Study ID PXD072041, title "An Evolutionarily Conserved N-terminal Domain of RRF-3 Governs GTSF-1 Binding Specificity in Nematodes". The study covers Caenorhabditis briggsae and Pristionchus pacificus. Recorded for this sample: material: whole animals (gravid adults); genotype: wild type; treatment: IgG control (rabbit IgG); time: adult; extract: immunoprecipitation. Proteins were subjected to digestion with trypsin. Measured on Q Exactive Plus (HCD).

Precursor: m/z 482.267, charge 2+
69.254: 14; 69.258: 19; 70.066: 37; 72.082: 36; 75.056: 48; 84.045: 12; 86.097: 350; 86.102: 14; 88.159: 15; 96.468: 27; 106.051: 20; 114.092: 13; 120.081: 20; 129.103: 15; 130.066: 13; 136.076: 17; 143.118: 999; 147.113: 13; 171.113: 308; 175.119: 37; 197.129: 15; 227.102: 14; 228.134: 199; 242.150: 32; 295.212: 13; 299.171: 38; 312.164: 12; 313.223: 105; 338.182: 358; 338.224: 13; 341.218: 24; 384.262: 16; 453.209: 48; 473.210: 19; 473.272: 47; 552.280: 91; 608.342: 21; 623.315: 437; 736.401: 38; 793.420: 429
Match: GIGIAVDYR
Certainty: 0.99
Chemical formula: C43H70N12O13 | Calculated monoisotopic mass: 962.5185 Da | Protein match: 60S ribosomal protein L13 (WBGene00204999, A0A2A6BUB5) | Protein positions: 93-101 | Precursor neutral mass: 962.519 Da | Stretches of unproven order: G1-I2
Peak labels: y1 at 175.119, y2 at 338.182, y3 at 453.209, y4 at 552.280, y5 at 623.315, y5(2+) at 312.164, y6 at 736.401, y7 at 793.420, b2 at 171.113, b3 at 228.134, b4 at 341.218, b7-18 at 608.342, a2 at 143.118, a4 at 313.223, GIA internal at 242.150, imm V at 72.082, imm L/I at 86.097, imm Y at 136.076